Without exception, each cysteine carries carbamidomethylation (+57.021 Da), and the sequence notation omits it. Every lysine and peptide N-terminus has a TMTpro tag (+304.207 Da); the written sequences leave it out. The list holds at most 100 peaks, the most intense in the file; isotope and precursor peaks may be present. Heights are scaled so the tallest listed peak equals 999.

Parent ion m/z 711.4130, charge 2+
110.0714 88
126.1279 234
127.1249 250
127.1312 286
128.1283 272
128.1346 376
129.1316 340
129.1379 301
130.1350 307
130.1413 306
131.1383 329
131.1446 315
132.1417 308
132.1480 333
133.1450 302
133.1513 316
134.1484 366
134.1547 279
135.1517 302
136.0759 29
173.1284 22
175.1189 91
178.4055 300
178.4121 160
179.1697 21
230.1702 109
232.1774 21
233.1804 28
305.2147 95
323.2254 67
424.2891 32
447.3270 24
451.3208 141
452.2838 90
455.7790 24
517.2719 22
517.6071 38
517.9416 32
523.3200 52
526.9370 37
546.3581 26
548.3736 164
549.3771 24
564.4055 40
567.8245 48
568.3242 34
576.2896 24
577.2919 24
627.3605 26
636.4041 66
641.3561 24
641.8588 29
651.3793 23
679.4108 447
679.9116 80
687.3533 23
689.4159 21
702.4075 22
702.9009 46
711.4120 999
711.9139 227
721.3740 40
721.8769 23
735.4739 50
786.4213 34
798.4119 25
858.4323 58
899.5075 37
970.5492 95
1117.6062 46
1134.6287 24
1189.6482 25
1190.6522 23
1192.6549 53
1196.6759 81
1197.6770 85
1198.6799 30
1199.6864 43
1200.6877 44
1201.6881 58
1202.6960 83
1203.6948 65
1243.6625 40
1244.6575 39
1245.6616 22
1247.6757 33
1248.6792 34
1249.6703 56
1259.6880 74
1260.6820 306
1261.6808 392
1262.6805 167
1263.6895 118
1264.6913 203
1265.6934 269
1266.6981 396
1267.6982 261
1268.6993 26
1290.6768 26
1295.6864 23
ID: FALVNGNNIR
Assignment confidence: fairly confident
Lower-ranked matches: -
PTMs: only the fixed ones
Molecular formula: C57[13C]7H105N17[15N]2O17
Theoretical neutral mass: 1420.8111 Da
Precursor mass error: +0.2 ppm
Intensity explained: 58%
Bonds covered: 6 of 9
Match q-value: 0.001
Peptide ends: one end was not made by the enzyme
Stretches of unproven order: N5-N8
Ions assigned: tag reporter (126.1279); tag reporter (127.1249); tag reporter (127.1312); tag reporter (128.1283); tag reporter (128.1346); tag reporter (129.1316); tag reporter (129.1379); tag reporter (130.1350); tag reporter (130.1413); tag reporter (131.1383); tag reporter (131.1446); tag reporter (132.1417); tag reporter (132.1480); tag reporter (133.1450); tag reporter (133.1513); tag reporter (134.1484); tag reporter (134.1547); tag reporter (135.1517); y1 (175.1189); intact tag (305.2147); a1 (424.2891); b1 (452.2838); b2 (523.3200); b3 (636.4041); y6 (687.3533); parent-H2O(2+) (702.4075); parent-NH3(2+) (702.9009); parent(2+) (711.4120); parent(2+) M+1 (711.9139); b4 (735.4739); y7 (786.4213); y8 (899.5075); y9 (970.5492); b8-NH3 (1117.6062); b8 (1134.6287)

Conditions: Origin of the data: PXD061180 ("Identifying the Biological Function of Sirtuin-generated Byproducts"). organism=Homo sapiens. Conditions of this sample: strain: HCT116; material: cell lysate; extract: soluble fraction after 48-58 °C heat gradient; multiplexed treatments: water control, O-acetyl-ADP-ribose, ADP-ribose, nicotinamide, NAD, AMP (1 mM each). Protease for the digest: trypsin. Instrument: Orbitrap Fusion Lumos (fragmentation by HCD).